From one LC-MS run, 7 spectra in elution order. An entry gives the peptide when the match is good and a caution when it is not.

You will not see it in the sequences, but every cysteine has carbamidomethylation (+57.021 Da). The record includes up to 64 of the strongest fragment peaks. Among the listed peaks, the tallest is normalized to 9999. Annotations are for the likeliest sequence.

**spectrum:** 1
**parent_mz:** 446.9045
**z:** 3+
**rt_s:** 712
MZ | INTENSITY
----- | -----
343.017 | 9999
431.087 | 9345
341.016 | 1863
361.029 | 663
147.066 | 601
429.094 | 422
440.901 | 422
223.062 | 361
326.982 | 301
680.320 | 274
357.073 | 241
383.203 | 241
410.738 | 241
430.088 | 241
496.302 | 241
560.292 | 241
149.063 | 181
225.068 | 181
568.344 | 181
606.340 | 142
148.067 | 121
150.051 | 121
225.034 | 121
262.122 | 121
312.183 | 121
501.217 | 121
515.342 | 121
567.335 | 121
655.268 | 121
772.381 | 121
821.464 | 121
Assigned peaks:
| m/z | ion |
|---|---|
| 312.183 | y2 |
| 496.302 | y4 |
| 567.335 | y5 |
| 410.738 | y8++ |
| 772.381 | b8 |
| 501.217 | b5-H2O |
| 440.901 | parent-H2O+++ |
Sequences that fit:
#1 QTMGTPGVALAHR - 0.90

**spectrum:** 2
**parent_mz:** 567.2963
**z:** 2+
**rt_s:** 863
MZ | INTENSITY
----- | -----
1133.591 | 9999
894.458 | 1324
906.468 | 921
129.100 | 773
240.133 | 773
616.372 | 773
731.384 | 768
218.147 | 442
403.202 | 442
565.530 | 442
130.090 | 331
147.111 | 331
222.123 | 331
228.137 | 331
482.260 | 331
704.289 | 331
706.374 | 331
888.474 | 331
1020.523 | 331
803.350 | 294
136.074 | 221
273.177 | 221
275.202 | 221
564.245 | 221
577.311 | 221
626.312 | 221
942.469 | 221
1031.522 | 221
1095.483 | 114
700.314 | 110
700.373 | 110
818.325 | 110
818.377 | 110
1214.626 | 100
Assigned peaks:
| m/z | ion |
|---|---|
| 147.111 | y1 |
| 218.147 | y2 |
| 616.372 | y6 |
| 731.384 | y7 |
| 894.458 | y8 |
| 240.133 | b2 |
| 403.202 | b3 |
| 704.289 | b6 |
| 803.350 | b7 |
| 129.100 | y1-H2O |
| 222.123 | b2-H2O |
| 136.074 | imm Y |
Sequences that fit:
#1 (-17.03)-QKYDADVLAK - 0.99

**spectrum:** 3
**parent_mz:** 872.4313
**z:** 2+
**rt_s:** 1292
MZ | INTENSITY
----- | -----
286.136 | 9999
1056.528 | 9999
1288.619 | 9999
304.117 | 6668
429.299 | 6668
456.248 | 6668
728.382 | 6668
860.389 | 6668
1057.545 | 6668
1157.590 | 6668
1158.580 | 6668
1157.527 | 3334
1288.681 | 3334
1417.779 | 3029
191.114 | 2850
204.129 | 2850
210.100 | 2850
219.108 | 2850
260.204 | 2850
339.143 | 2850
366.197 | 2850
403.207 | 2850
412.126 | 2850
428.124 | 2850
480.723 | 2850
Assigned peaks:
| m/z | ion |
|---|---|
| 728.382 | y7 |
| 1056.528 | y11 |
| 1157.590 | y12 |
| 1288.619 | y13 |
| 286.136 | b3 |
| 456.248 | b5 |
| 860.389 | b9 |
Sequences that fit:
#1 GDIVAMTGDGVNDAPALK - 0.90

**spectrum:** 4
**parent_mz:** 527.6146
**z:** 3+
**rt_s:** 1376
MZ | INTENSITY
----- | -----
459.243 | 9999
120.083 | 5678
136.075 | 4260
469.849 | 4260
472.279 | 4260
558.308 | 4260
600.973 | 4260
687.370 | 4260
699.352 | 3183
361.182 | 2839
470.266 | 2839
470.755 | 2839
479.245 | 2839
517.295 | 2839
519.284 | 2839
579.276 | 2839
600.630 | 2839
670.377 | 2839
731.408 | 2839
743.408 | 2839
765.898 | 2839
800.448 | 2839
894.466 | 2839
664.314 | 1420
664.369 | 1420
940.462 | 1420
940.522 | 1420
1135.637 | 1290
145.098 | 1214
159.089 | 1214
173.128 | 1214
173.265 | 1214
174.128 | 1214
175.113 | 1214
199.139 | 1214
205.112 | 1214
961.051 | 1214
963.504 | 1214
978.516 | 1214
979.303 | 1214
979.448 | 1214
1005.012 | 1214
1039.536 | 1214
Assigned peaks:
| m/z | ion |
|---|---|
| 472.279 | y4 |
| 687.370 | y6 |
| 800.448 | y7 |
| 361.182 | b4 |
| 894.466 | b9 |
| 940.522 | y9-H2O |
| 470.755 | y9-H2O++ |
| 963.504 | b10-H2O |
| 120.083 | imm F |
| 136.075 | imm Y |
Sequences that fit:
#1 FGGVYVGTLSQPEVK - 0.90

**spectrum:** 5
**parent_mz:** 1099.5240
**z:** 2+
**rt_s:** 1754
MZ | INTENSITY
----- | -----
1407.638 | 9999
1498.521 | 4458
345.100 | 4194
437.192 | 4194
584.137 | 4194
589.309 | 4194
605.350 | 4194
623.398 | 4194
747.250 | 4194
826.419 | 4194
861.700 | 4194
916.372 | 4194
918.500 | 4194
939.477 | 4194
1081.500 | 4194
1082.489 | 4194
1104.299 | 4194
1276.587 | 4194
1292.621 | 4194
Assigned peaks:
| m/z | ion |
|---|---|
| 1081.500 | y9 |
| 1292.621 | y11 |
| 1407.638 | y12 |
| 437.192 | b3 |
Sequences that fit:
#1 YCILQIDPNYTPDTLESR - 0.60

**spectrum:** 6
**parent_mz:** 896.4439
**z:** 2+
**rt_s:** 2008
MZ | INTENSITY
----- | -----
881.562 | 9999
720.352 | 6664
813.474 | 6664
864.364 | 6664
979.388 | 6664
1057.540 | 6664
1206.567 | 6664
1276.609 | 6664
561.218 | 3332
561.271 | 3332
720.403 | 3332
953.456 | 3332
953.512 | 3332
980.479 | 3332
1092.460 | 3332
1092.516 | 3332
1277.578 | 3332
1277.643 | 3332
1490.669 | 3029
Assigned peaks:
| m/z | ion |
|---|---|
| 864.364 | y7 |
| 979.388 | y8 |
| 1092.460 | y9 |
| 1276.609 | y11 |
| 813.474 | b8 |
| 1057.540 | b10 |
Sequences that fit:
#1 VLGVM(+15.99)ALLDEGETDWK - 0.90

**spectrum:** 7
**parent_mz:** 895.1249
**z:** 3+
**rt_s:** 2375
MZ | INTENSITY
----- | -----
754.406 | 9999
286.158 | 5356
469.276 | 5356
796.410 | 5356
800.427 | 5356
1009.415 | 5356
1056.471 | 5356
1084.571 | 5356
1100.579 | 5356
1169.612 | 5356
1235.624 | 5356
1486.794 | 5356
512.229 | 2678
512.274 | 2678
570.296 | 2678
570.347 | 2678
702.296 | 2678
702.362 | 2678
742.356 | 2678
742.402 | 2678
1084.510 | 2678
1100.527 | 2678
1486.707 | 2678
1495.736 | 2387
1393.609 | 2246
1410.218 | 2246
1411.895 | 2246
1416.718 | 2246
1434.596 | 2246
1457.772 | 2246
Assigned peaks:
| m/z | ion |
|---|---|
| 469.276 | y4 |
| 754.406 | y7 |
| 1486.707 | y14 |
| 570.296 | b6 |
| 1084.571 | b12 |
Sequences that fit:
#1 NGLVDASGVASLLATTECAVVDAPQPK - 0.60

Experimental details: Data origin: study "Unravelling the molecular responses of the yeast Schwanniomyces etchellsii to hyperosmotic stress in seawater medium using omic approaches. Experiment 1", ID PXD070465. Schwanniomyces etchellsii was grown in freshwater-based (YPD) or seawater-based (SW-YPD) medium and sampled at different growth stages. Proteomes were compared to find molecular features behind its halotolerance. Conditions of this sample: organism: Schwanniomyces etchellsii; strain: CECT 11406; material: yeast cells. Proteins were cut into peptides with trypsin. Recorded on TripleTOF 6600+.